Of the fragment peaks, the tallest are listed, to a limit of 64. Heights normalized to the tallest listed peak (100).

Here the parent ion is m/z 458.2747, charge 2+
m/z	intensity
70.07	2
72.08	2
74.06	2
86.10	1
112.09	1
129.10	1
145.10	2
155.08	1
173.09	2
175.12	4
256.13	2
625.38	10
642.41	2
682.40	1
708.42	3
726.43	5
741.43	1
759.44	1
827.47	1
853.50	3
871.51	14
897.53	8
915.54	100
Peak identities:
y1: 175.12
y5: 642.41
b2: 173.09
b7: 741.43
y5-NH3: 625.38
y6-NH3: 726.43
y7-NH3: 827.47
b2-H2O: 155.08
b3-H2O: 256.13
a2: 145.10
prec: 915.54
P immonium: 70.07
T immonium: 74.06
L/I immonium: 86.10
R-NH3 immonium: 112.09
Likeliest peptide: ATTPRITR
Confidence: strong, 90%
Mods: none | Theoretical neutral mass: 914.5298 Da | Intensity explained: 81% | Cleavages seen: 3 of 7 | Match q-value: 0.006 | Taxon: Homo sapiens | Observed mass: 914.535 Da

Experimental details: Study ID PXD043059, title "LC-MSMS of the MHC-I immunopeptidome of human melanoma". Source species: Homo sapiens. No protease step here; the peptides were measured undigested. The instrument in this experiment was orbitrap.